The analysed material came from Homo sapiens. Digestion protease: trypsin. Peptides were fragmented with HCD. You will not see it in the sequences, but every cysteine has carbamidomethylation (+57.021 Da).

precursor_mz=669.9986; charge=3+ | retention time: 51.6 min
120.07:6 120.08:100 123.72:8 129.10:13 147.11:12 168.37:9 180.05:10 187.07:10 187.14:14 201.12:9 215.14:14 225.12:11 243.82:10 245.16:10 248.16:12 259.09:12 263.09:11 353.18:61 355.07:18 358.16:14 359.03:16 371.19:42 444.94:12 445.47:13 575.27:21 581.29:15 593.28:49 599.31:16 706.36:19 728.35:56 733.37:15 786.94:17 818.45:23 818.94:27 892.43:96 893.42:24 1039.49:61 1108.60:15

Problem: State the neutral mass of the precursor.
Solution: With 1.00728 as the proton mass, (m/z − 1.00728) × 3 = 2006.974 Da.

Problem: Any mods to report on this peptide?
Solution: No, there is none to report.

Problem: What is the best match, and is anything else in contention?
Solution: ELQVEEIQFGELSEETK (99%)

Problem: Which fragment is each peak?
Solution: 147.11 = y1; 248.16 = y2; 593.28 = y5; 706.36 = y6; 892.43 = y8; 1039.49 = y9; 371.19 = b3; 599.31 = b5; 728.35 = b6; 129.10 = y1-H2O; 575.27 = y5-H2O; 225.12 = b2-H2O; 353.18 = b3-H2O; 581.29 = b5-H2O; 215.14 = a2; 187.07 = int GE; 201.12 = int LS; 259.09 = int EE; 358.16 = int VEE; 120.08 = F immonium

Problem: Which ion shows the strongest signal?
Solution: m/z 120.08 is labelled F immonium, which refers to the immonium ion of phenylalanine.

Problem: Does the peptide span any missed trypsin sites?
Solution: Count: 0.

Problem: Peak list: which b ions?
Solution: b3, b5 and b6.